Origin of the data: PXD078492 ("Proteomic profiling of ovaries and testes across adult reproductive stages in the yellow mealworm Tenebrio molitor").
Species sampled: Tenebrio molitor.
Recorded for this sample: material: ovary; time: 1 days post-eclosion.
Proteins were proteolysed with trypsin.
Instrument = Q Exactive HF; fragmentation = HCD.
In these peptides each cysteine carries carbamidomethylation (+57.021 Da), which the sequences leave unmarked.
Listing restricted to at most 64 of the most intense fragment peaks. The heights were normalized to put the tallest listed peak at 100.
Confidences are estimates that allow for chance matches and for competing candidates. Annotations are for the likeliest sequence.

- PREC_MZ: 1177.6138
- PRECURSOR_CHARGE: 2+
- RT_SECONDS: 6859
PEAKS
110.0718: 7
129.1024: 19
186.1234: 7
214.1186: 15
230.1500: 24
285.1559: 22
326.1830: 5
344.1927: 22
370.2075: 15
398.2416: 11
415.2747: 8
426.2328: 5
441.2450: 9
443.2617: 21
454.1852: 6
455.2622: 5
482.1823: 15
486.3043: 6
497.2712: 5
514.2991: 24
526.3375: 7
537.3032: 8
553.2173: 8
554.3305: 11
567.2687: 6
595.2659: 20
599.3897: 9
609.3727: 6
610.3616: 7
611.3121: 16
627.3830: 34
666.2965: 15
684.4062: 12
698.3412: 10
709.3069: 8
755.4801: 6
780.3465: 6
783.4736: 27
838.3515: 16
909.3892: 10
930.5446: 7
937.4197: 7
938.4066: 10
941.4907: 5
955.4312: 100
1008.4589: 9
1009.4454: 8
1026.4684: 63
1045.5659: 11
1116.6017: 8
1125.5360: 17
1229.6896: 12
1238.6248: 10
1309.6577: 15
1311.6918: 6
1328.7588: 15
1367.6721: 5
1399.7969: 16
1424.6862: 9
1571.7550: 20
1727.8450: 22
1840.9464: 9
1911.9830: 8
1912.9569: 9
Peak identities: 110.0718: H immonium | 186.1234: int(NV-CO) | 214.1186: int(NV) | 230.1500: b2+ | 285.1559: int(NVA) | 326.1830: b3-H2O+ | 344.1927: b3+ | 398.2416: int(NVAL) | 426.2328: b4-NH3+ | 443.2617: b4+ | 482.1823: int(PCSH) | 486.3043: a5+ | 497.2712: b5-NH3+ | 514.2991: b5+ | 595.2659: int(PCSHI) | 599.3897: a6+ | 609.3727: b6-H2O+ | 610.3616: b6-NH3+ | 611.3121: y5+ | 627.3830: b6+ | 684.4062: b7+ | 698.3412: y6+ | 709.3069: int(PCSHIN) | 755.4801: a8+ | 783.4736: b8+ | 930.5446: b9+ | 937.4197: y8-H2O+ | 938.4066: y8-NH3+ | 955.4312: y8+ | 1008.4589: y9-H2O+ | 1009.4454: y9-NH3+ | 1026.4684: y9+ | 1045.5659: b10+ | 1116.6017: b11+ | 1125.5360: y10+ | 1229.6896: b12+ | 1238.6248: y11+ | 1309.6577: y12+ | 1328.7588: b13+ | 1399.7969: b14+ | 1424.6862: y13+ | 1571.7550: y14+ | 1727.8450: y16+
Sequence: TKNVALGVFDALVAPCSHINEV, near certain
Formula: C104H168N28O32S
Backbone bonds with an ion: 15 of 21
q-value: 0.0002
Precursor neutral mass: 2353.213 Da